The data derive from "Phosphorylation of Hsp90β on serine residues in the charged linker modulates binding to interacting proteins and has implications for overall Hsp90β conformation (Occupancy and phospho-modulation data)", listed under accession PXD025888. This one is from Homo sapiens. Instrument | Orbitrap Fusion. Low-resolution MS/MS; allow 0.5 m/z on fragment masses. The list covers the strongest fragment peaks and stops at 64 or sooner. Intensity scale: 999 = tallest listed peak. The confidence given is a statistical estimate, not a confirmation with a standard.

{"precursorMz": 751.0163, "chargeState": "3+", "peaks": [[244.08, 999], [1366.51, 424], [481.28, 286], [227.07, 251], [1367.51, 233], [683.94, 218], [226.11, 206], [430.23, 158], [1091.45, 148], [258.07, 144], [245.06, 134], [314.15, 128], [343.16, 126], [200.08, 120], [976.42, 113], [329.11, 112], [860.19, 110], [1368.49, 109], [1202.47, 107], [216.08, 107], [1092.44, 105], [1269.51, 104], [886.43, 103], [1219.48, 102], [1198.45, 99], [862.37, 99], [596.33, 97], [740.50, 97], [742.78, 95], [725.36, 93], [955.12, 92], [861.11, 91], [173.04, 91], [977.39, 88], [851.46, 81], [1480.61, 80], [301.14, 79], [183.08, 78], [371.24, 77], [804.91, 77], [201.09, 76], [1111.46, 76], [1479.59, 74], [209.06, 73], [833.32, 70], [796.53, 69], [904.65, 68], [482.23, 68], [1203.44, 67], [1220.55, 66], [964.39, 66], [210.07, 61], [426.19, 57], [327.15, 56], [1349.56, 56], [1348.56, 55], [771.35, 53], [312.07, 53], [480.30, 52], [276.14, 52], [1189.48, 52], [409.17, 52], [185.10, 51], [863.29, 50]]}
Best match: DQVTAQEIFQDNHEDGPTAK[Label:13C(6)15N(2)] - 99%
Mods: a heavy SILAC label on K20
Molecular formula: C88[13C]6H143N25[15N]2O37
Precursor mass error: -0.4 ppm
Cleavages seen: 16 of 19
Species: Homo sapiens
Measured neutral mass: 2250.027 Da
Order not shown by the fragments: D1-Q2, G16-P17, A19-K20
Peak assignments: 226.11: y2; 327.15: y3; 481.28: y5; 596.33: y6; 725.36: y7; 862.37: y8; 976.42: y9; 1091.45: y10; 1219.48: y11; 1366.51: y12; 683.94: y12^2; 1479.59: y13; 740.50: y13^2; 804.91: y14^2; 904.65: y16^2; 955.12: y17^2; 244.08: b2; 343.16: b3; 258.07: b5^2; 209.06: y2-NH3; 1202.47: y11-NH3; 1348.56: y12-H2O; 1349.56: y12-NH3; 227.07: b2-NH3; 426.19: b4-H2O; 216.08: a2; 482.23: y5+i; 863.29: y8+i; 977.39: y9+i; 1092.44: y10+i; 1203.44: y11-NH3+i; 1220.55: y11+i; 1367.51: y12+i; 1480.61: y13+i